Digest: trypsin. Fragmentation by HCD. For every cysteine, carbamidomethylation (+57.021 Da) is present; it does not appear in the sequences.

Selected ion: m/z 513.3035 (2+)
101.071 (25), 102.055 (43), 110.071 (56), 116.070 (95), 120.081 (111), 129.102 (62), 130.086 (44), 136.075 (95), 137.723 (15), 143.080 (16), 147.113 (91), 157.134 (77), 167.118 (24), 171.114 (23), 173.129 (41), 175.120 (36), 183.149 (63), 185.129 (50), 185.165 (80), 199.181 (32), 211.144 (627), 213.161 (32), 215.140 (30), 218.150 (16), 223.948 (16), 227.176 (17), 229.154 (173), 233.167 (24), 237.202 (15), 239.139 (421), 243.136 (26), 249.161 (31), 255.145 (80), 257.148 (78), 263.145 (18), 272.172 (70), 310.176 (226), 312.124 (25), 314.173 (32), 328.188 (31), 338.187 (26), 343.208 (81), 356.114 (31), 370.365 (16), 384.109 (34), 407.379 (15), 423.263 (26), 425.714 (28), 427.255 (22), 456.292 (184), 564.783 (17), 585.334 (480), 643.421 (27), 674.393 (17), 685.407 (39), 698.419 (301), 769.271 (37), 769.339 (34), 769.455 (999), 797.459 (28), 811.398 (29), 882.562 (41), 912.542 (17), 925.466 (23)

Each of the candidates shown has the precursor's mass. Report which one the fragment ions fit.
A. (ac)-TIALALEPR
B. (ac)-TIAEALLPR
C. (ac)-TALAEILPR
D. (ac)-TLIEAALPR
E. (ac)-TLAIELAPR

The answer is E.

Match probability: 99%
Assignments: 102.06 [E immonium] | 116.07 [a1] | 157.13 [internal LA-28] | 175.12 [y1] | 185.13 [internal LA] | 215.14 [internal IE-28] | 229.15 [a2] | 239.14 [b2-18] | 243.14 [internal IE] | 255.15 [y2-17] | 257.15 [b2] | 272.17 [y2] | 310.18 [b3-18] | 314.17 [internal AIE] | 328.19 [b3] | 343.21 [y3] | 423.26 [b4-18] | 427.26 [internal LAIE] | 456.29 [y4] | 585.33 [y5] | 698.42 [y6] | 769.46 [y7]